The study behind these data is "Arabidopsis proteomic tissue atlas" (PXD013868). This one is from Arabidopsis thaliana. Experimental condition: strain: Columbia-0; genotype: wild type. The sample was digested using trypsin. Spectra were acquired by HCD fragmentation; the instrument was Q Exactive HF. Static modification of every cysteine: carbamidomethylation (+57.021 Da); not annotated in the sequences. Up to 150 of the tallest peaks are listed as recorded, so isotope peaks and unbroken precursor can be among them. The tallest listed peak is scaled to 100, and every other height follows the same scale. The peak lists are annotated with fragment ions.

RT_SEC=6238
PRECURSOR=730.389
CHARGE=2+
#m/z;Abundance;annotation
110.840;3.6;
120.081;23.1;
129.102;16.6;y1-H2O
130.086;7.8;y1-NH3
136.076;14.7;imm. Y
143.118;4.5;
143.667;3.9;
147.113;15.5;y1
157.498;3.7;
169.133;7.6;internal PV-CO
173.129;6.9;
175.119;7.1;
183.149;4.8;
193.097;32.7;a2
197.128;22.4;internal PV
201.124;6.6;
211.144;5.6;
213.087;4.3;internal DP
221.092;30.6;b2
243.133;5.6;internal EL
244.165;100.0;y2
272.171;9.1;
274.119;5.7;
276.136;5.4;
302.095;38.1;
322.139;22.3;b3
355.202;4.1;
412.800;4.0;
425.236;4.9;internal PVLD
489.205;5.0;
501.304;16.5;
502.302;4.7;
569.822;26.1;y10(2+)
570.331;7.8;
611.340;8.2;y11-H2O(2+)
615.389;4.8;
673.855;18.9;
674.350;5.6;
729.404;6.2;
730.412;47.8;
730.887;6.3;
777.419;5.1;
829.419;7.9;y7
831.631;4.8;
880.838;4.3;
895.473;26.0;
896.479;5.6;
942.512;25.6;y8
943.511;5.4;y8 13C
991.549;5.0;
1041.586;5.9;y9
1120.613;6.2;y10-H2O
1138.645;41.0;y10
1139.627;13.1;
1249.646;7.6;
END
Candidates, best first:
#1 GYTPVLDELLDPK (confidence 0.99)
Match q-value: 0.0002
Neutral mass: 1458.763 Da
Order not shown by the fragments: G1-Y2, D7-D11